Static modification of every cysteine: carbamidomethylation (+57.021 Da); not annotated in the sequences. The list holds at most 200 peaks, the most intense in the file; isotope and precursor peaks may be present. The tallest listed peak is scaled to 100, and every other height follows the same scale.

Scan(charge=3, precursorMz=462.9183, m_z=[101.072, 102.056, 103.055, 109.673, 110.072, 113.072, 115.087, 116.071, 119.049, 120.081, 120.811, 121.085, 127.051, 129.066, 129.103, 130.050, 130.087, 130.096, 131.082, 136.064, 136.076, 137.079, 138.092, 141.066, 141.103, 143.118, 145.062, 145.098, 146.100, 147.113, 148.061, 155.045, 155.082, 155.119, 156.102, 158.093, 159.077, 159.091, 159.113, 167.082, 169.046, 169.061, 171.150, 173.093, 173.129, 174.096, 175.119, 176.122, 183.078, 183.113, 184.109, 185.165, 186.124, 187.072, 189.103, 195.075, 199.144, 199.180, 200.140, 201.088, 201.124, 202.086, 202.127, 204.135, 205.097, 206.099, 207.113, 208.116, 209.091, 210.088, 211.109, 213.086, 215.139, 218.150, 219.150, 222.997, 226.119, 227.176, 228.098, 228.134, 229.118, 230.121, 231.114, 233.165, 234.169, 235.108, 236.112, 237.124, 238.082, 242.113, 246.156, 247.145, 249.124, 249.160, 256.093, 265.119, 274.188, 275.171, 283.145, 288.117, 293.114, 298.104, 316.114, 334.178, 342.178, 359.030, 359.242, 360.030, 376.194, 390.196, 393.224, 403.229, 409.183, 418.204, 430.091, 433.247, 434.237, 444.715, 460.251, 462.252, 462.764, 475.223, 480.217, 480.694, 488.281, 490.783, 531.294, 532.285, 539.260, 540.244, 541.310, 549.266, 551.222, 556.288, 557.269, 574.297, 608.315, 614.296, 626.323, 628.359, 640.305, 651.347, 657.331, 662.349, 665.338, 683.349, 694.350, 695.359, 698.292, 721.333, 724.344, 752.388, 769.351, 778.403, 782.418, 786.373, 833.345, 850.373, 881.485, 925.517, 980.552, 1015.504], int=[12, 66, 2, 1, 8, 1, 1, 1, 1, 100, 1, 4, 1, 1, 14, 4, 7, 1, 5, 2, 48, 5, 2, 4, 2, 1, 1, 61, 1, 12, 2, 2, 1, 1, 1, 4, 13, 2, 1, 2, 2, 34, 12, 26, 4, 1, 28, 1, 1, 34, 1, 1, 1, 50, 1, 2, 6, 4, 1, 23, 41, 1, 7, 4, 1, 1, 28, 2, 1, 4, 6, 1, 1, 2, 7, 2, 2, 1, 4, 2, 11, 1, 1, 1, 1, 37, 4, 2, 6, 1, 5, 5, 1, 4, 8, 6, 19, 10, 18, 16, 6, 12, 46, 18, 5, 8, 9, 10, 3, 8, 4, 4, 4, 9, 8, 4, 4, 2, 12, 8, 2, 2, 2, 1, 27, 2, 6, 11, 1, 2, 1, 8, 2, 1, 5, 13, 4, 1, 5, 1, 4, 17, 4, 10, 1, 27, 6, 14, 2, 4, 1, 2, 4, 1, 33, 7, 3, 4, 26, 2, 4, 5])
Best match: TASFVVVGHVDAGK
Reliability: 99%
Mods: none; Molecular formula: C62H99N17O19; Monoisotopic mass: 1385.7303 Da; Organism: Sordaria macrospora; Neutral mass: 1385.733 Da; Residues whose order the peaks leave open: T1-A2, S3-F4, H9-V10
Ion assignments: immonium H 110.072 | immonium F 120.081 | immonium F isotope 121.085 | y1-H2O 129.103 | y1-NH3 130.087 | y3(2+) 138.092 | a2 145.098 | a2 isotope 146.100 | y1 147.113 | b2-H2O 155.082 | b2 173.093 | b2 isotope 174.096 | y2-H2O 186.124 | y2 204.135 | b3-H2O 242.113 | y3 275.171 | int SFV 334.178 | y7(2+) 342.178 | y4 390.196 | int VVGH 393.224 | int GHVD 409.183 | int SFVV 433.247 | y10(2+) 490.783 | y6-H2O 608.315 | y6 626.323 | y7-H2O 665.338 | y7 683.349 | y8 782.418 | y9 881.485 | y10 980.552

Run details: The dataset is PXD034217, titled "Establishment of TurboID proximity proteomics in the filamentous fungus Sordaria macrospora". Species sampled: Sordaria macrospora. Sample conditions: material: mycelium; medium: Sordaria Westergaard's medium with 50 nM biotin and 40 mg/L arginine; time: 4 days growth; treatment: biotin boost 10 µM, 30 min; extract: biotin affinity purification (Strep-Tactin). Digest: trypsin. Instrument: Q Exactive HF. Fragments with a clear isotope pattern were recalculated as singly charged ions.